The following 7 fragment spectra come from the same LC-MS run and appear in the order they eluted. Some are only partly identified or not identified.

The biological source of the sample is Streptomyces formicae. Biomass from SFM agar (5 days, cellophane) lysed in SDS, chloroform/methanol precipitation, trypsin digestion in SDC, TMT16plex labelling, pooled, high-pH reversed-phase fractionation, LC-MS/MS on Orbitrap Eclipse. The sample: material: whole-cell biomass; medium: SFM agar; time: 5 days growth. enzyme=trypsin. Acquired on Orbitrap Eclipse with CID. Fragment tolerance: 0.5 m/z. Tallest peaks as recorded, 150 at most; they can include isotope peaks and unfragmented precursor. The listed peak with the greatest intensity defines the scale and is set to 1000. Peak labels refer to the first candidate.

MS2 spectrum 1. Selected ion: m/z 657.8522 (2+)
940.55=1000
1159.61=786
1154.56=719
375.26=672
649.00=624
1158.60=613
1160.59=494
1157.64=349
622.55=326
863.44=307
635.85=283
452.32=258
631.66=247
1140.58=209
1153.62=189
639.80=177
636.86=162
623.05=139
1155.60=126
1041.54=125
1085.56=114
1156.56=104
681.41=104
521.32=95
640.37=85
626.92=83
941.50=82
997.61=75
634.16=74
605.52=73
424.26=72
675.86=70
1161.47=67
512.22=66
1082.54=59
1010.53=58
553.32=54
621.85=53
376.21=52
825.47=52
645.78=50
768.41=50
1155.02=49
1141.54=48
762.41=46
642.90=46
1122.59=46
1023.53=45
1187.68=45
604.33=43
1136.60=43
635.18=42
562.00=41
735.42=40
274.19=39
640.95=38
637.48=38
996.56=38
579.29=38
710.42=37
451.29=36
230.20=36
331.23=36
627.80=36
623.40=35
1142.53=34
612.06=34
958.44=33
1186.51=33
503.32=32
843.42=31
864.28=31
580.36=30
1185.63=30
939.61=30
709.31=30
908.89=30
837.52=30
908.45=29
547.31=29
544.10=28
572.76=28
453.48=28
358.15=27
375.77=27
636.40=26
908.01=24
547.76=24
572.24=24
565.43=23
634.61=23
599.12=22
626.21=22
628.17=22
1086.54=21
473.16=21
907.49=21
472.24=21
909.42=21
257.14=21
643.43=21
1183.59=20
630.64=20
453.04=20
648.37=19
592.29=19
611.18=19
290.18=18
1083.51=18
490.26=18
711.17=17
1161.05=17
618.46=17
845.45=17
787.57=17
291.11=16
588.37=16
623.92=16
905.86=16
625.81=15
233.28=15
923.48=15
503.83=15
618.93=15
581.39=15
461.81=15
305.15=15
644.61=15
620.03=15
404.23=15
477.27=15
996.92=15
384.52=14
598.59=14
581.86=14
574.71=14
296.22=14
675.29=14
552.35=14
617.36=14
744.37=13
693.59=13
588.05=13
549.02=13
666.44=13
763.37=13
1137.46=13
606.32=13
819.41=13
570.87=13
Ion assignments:
y(2)-NH3 257.14
y(2) 274.19
y(3) 375.26
a(1) 424.26
b(1) 452.32
y(4)-H2O 472.24
y(5) 547.31
b(2) 553.32
p-H2O++ 649.00
b(3) 681.41
y(7) 762.41
y(7) isotope 763.37
b(4) 768.41
b(5) 825.47
y(8) 863.44
y(8) isotope 864.28
b(6) 940.55
b(6) isotope 941.50
b(7)-H2O 1023.53
b(7) 1041.54
b(8)-H2O 1122.59
b(8) 1140.58
b(8) isotope 1141.54
Proposed peptide: (+304.21)-FTQSGDTVR (confidence 0.99)
Modifications: a TMTpro tag on the N-terminus
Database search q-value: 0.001
Termini: one end was not made by the enzyme

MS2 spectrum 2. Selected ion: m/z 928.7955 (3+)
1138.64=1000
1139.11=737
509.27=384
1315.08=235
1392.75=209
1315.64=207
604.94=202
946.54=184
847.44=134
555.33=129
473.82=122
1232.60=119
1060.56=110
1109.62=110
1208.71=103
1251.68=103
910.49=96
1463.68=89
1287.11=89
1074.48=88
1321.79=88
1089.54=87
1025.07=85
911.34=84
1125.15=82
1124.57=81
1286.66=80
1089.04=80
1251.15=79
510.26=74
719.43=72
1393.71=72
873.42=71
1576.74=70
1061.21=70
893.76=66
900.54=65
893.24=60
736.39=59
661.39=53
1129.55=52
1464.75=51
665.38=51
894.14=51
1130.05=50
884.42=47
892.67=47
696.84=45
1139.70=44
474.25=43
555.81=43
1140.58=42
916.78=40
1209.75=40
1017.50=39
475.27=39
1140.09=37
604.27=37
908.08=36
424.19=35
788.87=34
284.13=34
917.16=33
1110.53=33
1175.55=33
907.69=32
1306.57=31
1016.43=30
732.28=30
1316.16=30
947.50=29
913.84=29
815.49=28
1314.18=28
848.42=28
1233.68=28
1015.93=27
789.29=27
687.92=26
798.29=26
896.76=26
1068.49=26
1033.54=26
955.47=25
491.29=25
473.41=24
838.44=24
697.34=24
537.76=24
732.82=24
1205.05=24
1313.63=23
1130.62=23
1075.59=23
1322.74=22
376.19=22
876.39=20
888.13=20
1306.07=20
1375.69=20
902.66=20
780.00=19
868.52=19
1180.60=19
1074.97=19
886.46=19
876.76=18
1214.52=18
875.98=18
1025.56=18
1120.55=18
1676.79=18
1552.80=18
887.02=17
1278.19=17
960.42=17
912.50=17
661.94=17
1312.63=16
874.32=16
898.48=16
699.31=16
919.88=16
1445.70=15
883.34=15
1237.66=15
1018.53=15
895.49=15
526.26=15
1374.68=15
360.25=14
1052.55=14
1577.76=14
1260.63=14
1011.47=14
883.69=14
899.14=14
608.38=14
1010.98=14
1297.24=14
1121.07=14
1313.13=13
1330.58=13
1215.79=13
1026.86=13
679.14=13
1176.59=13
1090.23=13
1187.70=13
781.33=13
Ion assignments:
b(1) 376.19
b(6)++ 473.82
y(5) 491.29
b(7)++ 509.27
y(6) 604.27
b(3) 661.39
y(9)-H2O 815.49
b(5) or y(19)++ 847.44
y(10)-NH3 873.42
y(10)-NH3 isotope 874.32
b(6) or b(17)++ 946.54
b(7) 1017.50
b(7) isotope 1018.53
y(24)++ 1061.21
b(21)++ 1089.54
y(25)++ 1138.64
a(10) 1232.60
Proposed peptide: (+304.21)-AERVSVAADGTEADGASGAASLSGDGR at M+3 (confidence 0.40)

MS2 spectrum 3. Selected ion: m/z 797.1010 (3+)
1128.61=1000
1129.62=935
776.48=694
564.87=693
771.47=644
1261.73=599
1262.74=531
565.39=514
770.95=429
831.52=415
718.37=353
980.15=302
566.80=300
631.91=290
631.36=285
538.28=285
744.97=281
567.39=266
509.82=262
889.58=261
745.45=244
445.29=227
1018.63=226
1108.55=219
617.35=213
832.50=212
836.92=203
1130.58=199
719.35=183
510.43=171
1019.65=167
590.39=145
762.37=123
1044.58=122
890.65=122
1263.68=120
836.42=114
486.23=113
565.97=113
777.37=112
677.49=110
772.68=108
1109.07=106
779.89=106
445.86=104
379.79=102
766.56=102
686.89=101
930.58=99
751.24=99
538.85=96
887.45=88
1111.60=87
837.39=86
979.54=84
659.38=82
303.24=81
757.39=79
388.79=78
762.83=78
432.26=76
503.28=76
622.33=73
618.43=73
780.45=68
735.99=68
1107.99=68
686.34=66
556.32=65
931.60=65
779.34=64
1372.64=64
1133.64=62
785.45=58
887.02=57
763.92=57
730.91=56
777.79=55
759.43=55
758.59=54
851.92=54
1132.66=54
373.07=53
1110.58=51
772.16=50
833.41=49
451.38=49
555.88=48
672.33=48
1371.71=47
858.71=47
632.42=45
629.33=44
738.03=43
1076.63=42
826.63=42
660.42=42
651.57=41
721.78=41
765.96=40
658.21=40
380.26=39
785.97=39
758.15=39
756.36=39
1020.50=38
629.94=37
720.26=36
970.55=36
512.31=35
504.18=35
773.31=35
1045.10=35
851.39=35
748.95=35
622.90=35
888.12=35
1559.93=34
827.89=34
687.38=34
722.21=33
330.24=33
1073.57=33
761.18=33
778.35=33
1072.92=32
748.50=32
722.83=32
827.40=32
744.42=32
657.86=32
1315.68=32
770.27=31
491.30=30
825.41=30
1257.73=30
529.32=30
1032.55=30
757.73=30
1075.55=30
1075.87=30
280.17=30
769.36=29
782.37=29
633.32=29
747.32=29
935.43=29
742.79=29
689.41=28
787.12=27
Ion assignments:
y(3) 303.24
y(4) 432.26
b(6)++ 445.29
y(5)-NH3 486.23
b(2) 491.30
y(5) 503.28
b(7)++ 509.82
y(11)++ 564.87
b(9)++ 566.80
b(3) 590.39
y(6) 617.35
y(6) isotope 618.43
y(12)++ 629.33
b(10)++ 631.36
y(13)++ 657.86
b(4)-H2O 659.38
b(4)-H2O isotope 660.42
b(4) or y(14)-H2O++ 677.49
y(14)++ 686.34
y(7) 718.37
y(7) isotope 719.35
y(15)++ 751.24
b(13)-H2O++ 770.95
b(5) 776.48
b(5) isotope 777.37
b(13)++ 779.89
y(8) 831.52
y(8) isotope 832.50
b(14)++ 836.92
b(15)++ 887.45
b(6) 889.58
b(6) isotope 890.65
y(9) 930.58
y(9) isotope 931.60
b(17)++ 979.54
b(7) 1018.63
b(7) isotope 1019.65
b(20)++ 1108.55
y(11)-NH3 1111.60
y(11) 1128.61
b(9) 1132.66
y(12) 1257.73
b(10) 1261.73
b(10) isotope 1262.74
y(14) 1371.71
Proposed peptide: (+304.21)-SVVSVLEGGEPTVITNAEGAR (confidence 0.99)
Modifications: a TMTpro tag on the N-terminus
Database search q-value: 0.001
Source protein: Chaperone protein DnaK (dnaK, A0ABY3WCL9)
Termini: one end was not made by the enzyme

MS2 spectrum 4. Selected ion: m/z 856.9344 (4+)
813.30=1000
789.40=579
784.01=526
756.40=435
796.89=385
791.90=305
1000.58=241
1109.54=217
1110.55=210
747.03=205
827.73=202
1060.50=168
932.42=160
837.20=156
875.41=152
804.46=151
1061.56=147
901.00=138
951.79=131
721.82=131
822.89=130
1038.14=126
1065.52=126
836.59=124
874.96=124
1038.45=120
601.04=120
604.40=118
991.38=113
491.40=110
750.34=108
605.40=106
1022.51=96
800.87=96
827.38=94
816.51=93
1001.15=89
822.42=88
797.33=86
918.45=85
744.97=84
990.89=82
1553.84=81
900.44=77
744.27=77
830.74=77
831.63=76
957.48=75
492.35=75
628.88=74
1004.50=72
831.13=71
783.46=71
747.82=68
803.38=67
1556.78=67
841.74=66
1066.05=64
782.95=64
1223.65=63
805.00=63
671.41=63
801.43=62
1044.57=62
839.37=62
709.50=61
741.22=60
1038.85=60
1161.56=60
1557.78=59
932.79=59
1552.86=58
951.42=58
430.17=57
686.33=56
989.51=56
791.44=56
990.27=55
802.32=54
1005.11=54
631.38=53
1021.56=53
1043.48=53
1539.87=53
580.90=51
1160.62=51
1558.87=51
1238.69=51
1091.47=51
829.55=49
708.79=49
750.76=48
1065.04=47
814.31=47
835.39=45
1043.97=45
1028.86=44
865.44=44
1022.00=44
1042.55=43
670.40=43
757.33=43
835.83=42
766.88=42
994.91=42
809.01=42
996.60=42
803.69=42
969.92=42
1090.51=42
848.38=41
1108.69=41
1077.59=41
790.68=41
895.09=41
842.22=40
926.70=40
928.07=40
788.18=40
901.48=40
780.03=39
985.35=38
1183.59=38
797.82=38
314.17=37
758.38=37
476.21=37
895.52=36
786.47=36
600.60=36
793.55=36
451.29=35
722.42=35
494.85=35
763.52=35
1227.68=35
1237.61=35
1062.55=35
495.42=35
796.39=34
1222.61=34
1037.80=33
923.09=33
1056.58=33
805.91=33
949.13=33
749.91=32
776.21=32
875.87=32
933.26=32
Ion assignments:
y(3) 314.17
y(6) 631.38
b(5) 763.52
b(20)+++ or y(23)+++ 789.40
b(13)++ 800.87
y(8) 803.38
y(16)-H2O++ 804.46
y(16)++ or y(24)+++ 813.30
b(22)+++ 836.59
b(23)+++ 874.96
y(9) 918.45
b(25)+++ 932.42
y(10) 989.51
b(28)+++ 1038.14
y(11) 1060.50
b(18)++ 1065.52
b(9) 1160.62
Proposed peptide: (+304.21)-RGTGSPQATQQALQALESHVAAN(+0.98)GDGFLHGT (confidence 0.70)

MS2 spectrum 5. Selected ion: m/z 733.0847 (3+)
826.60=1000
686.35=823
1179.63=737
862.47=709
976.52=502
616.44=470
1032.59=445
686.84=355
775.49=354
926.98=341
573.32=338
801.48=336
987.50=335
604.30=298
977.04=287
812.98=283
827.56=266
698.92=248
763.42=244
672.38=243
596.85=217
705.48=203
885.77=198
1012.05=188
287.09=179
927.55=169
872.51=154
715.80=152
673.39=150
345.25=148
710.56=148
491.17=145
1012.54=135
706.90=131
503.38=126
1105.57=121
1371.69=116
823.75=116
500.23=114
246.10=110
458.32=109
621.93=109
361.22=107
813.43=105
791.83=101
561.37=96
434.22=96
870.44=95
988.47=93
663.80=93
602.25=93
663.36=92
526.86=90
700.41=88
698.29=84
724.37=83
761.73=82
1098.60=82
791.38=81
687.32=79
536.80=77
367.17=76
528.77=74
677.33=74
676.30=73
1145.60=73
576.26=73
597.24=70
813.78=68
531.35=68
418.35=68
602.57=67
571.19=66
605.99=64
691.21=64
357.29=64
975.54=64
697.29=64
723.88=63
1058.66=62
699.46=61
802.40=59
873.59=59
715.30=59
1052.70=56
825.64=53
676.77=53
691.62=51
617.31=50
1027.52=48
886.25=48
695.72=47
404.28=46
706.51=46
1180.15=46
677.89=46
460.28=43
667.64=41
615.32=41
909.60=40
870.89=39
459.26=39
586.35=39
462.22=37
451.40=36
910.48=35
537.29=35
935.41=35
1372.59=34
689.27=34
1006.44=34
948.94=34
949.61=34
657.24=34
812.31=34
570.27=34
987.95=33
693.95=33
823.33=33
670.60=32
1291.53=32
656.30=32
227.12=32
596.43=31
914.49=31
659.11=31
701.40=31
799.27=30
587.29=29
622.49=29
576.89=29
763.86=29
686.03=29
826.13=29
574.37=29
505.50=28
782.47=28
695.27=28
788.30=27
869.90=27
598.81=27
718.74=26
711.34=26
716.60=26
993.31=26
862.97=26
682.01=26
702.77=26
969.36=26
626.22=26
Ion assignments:
y(2) 246.10
y(3) 345.25
b(1) 404.28
y(4) 458.32
y(4) isotope 459.26
b(2) 503.38
y(5) 573.32
y(5) isotope 574.37
b(9)-H2O++ 596.85
b(3) 616.44
b(3) isotope 617.31
b(10)++ 663.36
y(6) 672.38
y(13)++ 686.35
b(11)++ 698.92
b(12)++ 763.42
y(15)++ 791.83
y(7) 801.48
y(7) isotope 802.40
b(13)++ 812.98
b(5) 826.60
b(5) isotope 827.56
b(14)++ 870.44
y(8) 872.51
y(8) isotope 873.59
b(15)++ 926.98
b(16)++ 976.52
y(9) 987.50
b(17)++ 1012.05
b(7) 1052.70
y(11) 1145.60
y(13) 1371.69
y(13) isotope 1372.59
Proposed peptide: (+304.21)-VVLPLPESADAEVDIVAR (confidence 0.99)
Modifications: a TMTpro tag on the N-terminus
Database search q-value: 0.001
Source protein: ATPase dynein-related AAA domain-containing protein (KY5_4894, A0A291QE66)
Termini: one end was not made by the enzyme

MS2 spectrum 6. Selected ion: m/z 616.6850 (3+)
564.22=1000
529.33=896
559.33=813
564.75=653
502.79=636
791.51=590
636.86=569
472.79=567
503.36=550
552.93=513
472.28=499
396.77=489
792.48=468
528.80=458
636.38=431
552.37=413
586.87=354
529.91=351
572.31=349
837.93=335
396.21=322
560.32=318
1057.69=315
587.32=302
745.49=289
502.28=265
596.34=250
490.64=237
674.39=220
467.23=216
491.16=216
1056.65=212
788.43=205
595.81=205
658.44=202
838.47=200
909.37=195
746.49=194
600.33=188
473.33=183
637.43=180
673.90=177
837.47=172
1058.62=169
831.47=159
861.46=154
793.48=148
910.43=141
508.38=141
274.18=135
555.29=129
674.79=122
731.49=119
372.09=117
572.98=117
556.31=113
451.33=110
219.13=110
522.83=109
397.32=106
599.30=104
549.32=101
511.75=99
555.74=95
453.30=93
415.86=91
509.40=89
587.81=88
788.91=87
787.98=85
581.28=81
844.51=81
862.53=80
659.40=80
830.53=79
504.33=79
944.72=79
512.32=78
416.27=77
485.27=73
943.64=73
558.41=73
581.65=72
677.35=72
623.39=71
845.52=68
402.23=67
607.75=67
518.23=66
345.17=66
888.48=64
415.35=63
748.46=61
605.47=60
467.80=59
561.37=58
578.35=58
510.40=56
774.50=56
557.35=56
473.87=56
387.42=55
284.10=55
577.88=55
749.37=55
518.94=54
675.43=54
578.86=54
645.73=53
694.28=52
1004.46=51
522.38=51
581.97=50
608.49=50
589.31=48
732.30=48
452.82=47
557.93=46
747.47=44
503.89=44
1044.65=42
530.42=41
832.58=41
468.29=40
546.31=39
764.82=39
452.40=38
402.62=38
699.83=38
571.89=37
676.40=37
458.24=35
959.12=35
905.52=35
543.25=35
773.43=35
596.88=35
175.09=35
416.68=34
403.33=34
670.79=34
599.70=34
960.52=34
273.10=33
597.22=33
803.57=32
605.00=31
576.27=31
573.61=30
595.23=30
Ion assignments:
y(1) 175.09
y(2) 274.18
y(3) 387.42
y(4) 502.28
b(7)++ 502.79
y(10)++ 522.83
b(8)++ 552.37
y(5) 559.33
y(5) isotope 560.32
y(11)++ 587.32
b(9)++ 595.81
y(12)++ 636.86
y(6) 658.44
y(6) isotope 659.40
b(11)++ 673.90
b(12)++ 731.49
y(7) 745.49
b(13)++ 787.98
b(14)++ 837.93
y(8) 844.51
y(10) 1044.65
Proposed peptide: (+304.21)-SALVEEAVSVGDLVR (confidence 0.90)
Modifications: a TMTpro tag on the N-terminus
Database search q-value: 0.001
Termini: one end was not made by the enzyme

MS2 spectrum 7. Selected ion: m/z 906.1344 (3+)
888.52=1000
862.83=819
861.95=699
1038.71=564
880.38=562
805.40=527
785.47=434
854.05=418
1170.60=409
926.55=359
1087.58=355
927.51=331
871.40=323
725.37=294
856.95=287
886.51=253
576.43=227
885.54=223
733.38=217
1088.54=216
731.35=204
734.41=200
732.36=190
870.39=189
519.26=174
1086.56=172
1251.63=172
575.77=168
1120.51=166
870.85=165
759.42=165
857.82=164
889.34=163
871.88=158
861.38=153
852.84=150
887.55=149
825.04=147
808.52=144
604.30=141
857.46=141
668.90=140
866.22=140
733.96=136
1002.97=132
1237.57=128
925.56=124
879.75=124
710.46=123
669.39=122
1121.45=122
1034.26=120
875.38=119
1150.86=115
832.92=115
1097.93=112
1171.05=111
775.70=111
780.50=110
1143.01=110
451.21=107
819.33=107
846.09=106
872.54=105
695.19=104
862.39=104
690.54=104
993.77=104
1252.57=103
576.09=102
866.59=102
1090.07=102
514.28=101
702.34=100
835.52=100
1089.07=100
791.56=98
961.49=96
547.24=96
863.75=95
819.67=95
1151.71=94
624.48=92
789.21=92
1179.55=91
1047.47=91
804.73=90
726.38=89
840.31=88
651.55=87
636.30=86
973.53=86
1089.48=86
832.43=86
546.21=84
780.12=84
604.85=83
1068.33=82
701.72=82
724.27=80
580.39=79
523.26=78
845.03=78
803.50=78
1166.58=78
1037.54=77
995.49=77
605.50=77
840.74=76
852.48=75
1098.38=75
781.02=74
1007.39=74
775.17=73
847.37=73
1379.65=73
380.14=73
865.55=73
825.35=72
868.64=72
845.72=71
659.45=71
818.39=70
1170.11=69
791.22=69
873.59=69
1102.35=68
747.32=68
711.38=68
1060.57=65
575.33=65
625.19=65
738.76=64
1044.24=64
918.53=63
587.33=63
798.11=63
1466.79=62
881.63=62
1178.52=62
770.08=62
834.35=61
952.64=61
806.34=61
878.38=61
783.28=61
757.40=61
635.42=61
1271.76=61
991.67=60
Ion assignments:
y(4) 523.26
y(5) 624.48
b(4) 659.45
b(11)++ 668.90
y(6) 695.19
b(12)++ 733.38
b(6)-H2O 785.47
b(6) 803.50
b(8) 1037.54
y(11) 1251.63
y(11) isotope 1252.57
Proposed peptide: (+304.21)-AGLLSGYALGEEPEQTTATYDLL (confidence 0.60)